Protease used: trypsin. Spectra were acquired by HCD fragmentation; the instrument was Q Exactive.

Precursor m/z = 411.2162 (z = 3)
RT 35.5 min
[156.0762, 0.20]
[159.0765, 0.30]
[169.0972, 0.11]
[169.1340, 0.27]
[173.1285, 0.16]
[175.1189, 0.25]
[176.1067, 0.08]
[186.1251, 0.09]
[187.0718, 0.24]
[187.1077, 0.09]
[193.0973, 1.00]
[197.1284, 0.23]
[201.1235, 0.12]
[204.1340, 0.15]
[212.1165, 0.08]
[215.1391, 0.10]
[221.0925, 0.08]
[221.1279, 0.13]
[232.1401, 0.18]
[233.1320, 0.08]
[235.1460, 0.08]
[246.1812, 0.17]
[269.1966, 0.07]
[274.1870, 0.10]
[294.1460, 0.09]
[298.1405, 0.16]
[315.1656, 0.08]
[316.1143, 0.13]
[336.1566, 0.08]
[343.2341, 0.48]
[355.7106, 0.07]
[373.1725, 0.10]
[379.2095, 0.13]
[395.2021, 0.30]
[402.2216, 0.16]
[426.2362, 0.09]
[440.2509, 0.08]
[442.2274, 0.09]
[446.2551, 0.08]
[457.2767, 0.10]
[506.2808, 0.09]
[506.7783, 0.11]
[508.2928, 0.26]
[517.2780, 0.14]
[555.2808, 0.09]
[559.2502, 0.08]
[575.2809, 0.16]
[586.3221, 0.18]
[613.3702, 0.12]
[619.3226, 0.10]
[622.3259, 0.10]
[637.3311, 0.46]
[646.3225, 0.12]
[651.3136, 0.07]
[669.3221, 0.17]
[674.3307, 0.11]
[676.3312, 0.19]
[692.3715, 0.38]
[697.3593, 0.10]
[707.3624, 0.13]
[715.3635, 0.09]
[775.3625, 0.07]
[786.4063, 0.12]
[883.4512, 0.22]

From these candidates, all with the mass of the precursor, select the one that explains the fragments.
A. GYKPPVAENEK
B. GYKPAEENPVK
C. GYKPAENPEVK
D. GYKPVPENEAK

B, that is, GYKPAEENPVK.

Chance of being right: 0.99
Fragment ions: 193.0973 -> a2, 343.2341 -> y3, 883.4512 -> y8, 586.3221 -> y5, 246.1812 -> y2, 298.1405 -> int. PAE, 517.2780 -> b5, 786.4063 -> y7, 646.3225 -> b6, 506.7783 -> y9++ 13C, 697.3593 -> y6-H2O, 457.2767 -> y4, 426.2362 -> int. KPAE, 442.2274 -> y8++, 506.2808 -> y9++, 715.3635 -> y6, 440.2509 -> y4-NH3, 221.0925 -> b2, 775.3625 -> b7